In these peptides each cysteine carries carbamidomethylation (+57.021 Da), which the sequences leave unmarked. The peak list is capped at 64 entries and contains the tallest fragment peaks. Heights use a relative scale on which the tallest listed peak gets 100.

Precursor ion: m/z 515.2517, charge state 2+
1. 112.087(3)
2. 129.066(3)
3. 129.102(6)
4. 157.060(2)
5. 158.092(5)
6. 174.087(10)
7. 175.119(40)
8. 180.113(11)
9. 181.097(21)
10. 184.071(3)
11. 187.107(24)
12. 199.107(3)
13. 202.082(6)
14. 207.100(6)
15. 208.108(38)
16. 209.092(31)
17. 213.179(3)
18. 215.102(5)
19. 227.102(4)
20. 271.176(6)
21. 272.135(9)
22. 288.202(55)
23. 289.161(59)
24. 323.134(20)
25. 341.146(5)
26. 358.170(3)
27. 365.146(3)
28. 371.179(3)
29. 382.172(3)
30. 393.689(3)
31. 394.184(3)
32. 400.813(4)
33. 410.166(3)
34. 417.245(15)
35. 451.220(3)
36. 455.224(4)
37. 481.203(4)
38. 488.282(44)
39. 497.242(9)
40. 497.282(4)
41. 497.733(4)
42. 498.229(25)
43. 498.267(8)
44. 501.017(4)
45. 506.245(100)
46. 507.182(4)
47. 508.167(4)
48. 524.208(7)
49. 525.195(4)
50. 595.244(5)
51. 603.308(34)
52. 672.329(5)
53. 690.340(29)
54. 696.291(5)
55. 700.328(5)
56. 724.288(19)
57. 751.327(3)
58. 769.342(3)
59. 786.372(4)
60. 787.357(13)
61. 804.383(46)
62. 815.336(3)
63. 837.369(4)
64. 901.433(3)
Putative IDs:
- QPNSDAELR (99%)
PTMs: none
Formula: C41H68N14O17
Monoisotopic mass: 1028.4887 Da
Precursor error: +0.2 ppm
Intensity explained: 68%
Bond coverage: 8 of 8
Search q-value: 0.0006
Source protein: Vitellogenin (AWC38_SpisGene2954, A0A2B4SSW5)
Location: 405-413
Observed mass: 1028.489 Da
Ions assigned: 112.09: imm(R-NH3), 158.09: y1-NH3, 174.09: internal-NS-CO, 175.12: y1, 184.07: internal-NS-H2O, 202.08: internal-NS, 208.11: b2-H2O, 209.09: b2-NH3, 271.18: y2-NH3, 288.20: y2, 323.13: b3-NH3, 393.69: y7-H2O++, 394.18: y7-NH3++, 410.17: b4-NH3, 417.25: y3, 451.22: y8++, 488.28: y4, 506.25: precursor-H2O++, 524.21: b5-H2O, 525.20: b5-NH3, 595.24: b6-H2O, 603.31: y5, 672.33: y6-H2O, 690.34: y6, 724.29: b7-H2O, 786.37: y7-H2O, 787.36: y7-NH3, 804.38: y7, 837.37: b8-H2O, 901.43: y8

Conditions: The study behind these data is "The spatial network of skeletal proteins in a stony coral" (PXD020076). Sample origin: Stylophora pistillata. Sample details: material: skeleton (cleaned skeletal powder); treatment: BS3 cross-linking; extract: EDTA-insoluble skeletal organic matrix. Digest: trypsin. The mass spectrometer used for acquisition was Q Exactive HF.